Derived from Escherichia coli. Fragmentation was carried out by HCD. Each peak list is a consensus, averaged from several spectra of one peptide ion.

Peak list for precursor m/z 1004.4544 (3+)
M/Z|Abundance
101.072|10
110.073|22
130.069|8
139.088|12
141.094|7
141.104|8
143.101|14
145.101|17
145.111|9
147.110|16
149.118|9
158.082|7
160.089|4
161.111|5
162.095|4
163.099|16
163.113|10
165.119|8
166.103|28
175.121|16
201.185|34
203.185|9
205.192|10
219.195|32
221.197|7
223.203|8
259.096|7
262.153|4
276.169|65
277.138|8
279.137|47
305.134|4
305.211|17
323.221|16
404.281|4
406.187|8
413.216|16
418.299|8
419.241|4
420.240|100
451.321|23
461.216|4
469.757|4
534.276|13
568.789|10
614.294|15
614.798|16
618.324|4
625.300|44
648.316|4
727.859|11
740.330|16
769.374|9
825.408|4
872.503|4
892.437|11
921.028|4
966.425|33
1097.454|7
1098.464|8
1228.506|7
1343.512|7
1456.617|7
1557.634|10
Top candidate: [+304.2054]-DPHGNIEC[+57.0215]VQTLDMMPEN[+0.9840]FSDTR
Match probability: 99%
Mods: an iTRAQ 8-plex tag on the N-terminus, carbamidomethylation on C8 and deamidation on N18; Share of listed intensity explained: 52%; Bonds covered: 15 of 22; Protein: 6-phosphogluconolactonase (pgl, P52697); Species: Escherichia coli; Stretches of unproven order: P2-N5, V9-Q10, P16-E17, F19-D21
Peak identities:
mz,ion
101.072,imm. Q
110.073,imm. H
175.121,y1
276.169,y2
305.211,intact tag
406.187,internal-PHGN
413.216,b5^2
420.240,b1
461.216,internal-TLDM
469.757,b6^2
534.276,b7^2
614.294,b8^2
614.798,b8^2 M+1
625.300,y5
648.316,internal-PHGNIE
727.859,b10^2
740.330,y6
769.374,b11-H2O^2
825.408,b5
892.437,b13^2
966.425,y8
1097.454,y9
1098.464,y9 M+1
1228.506,y10
1343.512,y11
1456.617,y12